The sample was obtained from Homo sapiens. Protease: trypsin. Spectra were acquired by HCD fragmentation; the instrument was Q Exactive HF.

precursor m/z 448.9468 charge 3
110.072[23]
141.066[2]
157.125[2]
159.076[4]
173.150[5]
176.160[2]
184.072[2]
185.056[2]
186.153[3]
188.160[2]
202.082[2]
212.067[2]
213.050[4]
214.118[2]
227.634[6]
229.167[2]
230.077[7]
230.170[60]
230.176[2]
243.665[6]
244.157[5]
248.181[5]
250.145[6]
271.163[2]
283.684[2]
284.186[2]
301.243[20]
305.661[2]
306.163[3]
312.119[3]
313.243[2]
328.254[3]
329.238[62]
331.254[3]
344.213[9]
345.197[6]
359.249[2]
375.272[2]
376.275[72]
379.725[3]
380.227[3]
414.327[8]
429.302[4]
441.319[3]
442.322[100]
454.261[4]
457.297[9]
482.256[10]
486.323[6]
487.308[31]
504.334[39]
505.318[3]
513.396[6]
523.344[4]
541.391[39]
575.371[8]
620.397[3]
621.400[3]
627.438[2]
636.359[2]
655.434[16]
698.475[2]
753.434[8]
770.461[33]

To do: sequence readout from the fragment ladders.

The 3+ precursor at m/z 448.9468 corresponds to a neutral mass of 1343.819 Da.

Reading from the C-terminal end, the y series starts at water plus a proton (19.018):
y1 376.275: +357.257 = K(+229.16)
y2 504.334: +128.059 = Q
y3 575.371: +71.037 = A
Gap from the last y ion to MH+: 769.45 = an unread stretch

b series (read from the N-terminus; start 1.007, a proton):
b1 329.238: +328.231 = V with the terminal +229.16
b2 442.322: +113.084 = L/I
b3 541.391: +99.069 = V
b4 655.434: +114.043 = N
b5 770.461: +115.027 = D
Going from the last b ion to the whole peptide (MH+ minus water): 556.35 = an unread stretch

(tmt)-VLVNDAQK(tmt) matches; calculated mass 1343.818 Da. The steps do not tell L from I, so the letters chosen there are not shown by the ladders.

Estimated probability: 99%
Labelled peaks: 376.275 -> y1 | 504.334 -> y2 | 575.371 -> y3 | 329.238 -> b1 | 442.322 -> b2 | 541.391 -> b3 | 655.434 -> b4 | 770.461 -> b5 | 359.249 -> y1-NH3 | 486.323 -> y2-H2O | 487.308 -> y2-NH3 | 244.157 -> y2-NH3^2 | 753.434 -> b5-NH3 | 301.243 -> a1 | 414.327 -> a2 | 513.396 -> a3 | 627.438 -> a4 | 202.082 -> internal ND-CO | 214.118 -> internal VN | 230.077 -> internal ND | 230.170 -> tag ion